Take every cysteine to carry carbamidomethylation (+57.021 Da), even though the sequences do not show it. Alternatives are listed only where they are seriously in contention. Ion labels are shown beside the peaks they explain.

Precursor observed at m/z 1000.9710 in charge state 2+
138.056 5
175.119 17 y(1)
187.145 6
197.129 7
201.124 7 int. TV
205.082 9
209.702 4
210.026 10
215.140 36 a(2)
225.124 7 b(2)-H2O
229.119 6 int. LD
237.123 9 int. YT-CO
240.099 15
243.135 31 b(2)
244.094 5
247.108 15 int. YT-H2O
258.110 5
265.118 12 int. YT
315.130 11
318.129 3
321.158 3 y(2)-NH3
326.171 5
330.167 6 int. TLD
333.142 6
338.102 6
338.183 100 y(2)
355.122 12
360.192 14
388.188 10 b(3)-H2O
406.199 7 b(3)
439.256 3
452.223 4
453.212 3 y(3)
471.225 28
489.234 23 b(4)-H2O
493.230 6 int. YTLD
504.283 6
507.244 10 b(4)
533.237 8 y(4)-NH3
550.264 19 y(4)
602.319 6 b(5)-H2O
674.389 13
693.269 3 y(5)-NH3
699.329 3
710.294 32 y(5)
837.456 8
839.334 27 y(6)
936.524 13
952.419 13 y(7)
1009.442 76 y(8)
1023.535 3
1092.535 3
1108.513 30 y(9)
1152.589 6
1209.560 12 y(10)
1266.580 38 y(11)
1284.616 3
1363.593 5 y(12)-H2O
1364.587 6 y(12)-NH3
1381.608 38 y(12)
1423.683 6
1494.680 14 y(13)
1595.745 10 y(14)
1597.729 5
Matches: {"ELYTLDGTVGIECPDYR": "99%"}
Chemical formula: C87H133N21O31S
Calculated monoisotopic mass: 1999.9197 Da
Error: +3.9 ppm
Observed mass: 1999.927 Da
Order not shown by the fragments: E1-L2

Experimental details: The protein sample was treated with trypsin for digestion. Recorded on Q Exactive.